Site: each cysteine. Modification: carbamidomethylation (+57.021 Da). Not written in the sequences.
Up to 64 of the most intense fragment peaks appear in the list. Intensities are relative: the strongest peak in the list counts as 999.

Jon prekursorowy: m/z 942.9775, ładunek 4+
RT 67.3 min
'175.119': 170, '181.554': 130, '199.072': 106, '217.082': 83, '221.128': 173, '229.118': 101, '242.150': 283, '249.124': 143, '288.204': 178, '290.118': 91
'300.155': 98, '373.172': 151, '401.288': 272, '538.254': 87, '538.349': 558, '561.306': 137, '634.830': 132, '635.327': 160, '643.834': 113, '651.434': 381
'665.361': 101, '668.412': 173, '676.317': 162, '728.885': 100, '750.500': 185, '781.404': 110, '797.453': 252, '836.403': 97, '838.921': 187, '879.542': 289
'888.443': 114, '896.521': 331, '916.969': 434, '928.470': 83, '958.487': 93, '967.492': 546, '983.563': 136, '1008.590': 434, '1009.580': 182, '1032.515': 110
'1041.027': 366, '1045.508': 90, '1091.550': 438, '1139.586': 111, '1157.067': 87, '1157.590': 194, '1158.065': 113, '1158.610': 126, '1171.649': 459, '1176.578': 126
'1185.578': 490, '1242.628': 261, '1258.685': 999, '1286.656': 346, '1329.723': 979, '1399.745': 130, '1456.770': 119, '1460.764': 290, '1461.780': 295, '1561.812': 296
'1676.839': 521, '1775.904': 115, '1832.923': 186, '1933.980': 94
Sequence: LQQKGIEVSSSELGMTFTGVDTMASYEEVLHLLR (99%)
Mods: none
Elemental formula: C164H266N42O55S2
Theoretical neutral mass: 3767.8750 Da
Backbone bonds with an ion: 27 of 33
Protein match: Calsyntenin-1 (CLSTN1, O94985)
Species: Homo sapiens
Measured neutral mass: 3767.881 Da
Order taken from the database: L1-Q2, Q3-I6, S10-E12
Interpreted peaks:
- y1, 175.119
- internal SE-H2O, 199.072
- internal SE, 217.082
- internal TF-CO, 221.128
- internal EV, 229.118
- b2, 242.150
- internal TF, 249.124
- y2, 288.204
- internal GMT, 290.118
- internal GIE, 300.155
- internal TGVD, 373.172
- y3, 401.288
- y4, 538.349
- b12-H2O++, 634.830
- b12-NH3++, 635.327
- b12++, 643.834
- y5, 651.434
- y11++, 665.361
- b6, 668.412
- b14++, 728.885
- y6, 750.500
- y13++, 781.404
- b7, 797.453
- y14++, 838.921
- y7, 879.542
- b8, 896.521
- y16++, 916.969
- y17-H2O++, 958.487
- y17++, 967.492
- b9, 983.563
- y8, 1008.590
- y18-NH3++, 1032.515
- y18++, 1041.027
- y19++, 1091.550
- y20++, 1157.067
- y9, 1171.649
- y32+++, 1176.578
- y21++, 1185.578
- y10, 1258.685
- b12, 1286.656
- y11, 1329.723
- b13, 1399.745
- b14, 1456.770
- y12, 1460.764
- y12 M+1, 1461.780
- y13, 1561.812
- y14, 1676.839
- y15, 1775.904
- y16, 1832.923
- y17, 1933.980

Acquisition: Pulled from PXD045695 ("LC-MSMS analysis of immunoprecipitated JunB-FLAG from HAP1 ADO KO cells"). This one is from Homo sapiens. Sample details: strain: HAP1; material: cells; genotype: ADO knockout, transfected with JUNB-FLAG plasmid; health: chronic myelogenous leukemia derived cell line; treatment: non-targeting control siRNA; dose: 25 nM siRNA; medium: IMDM; extract: JUNB-FLAG immunoprecipitation (Flag-Trap), Arg-C digest. The instrument in this experiment was Orbitrap Eclipse; ions were fragmented by HCD.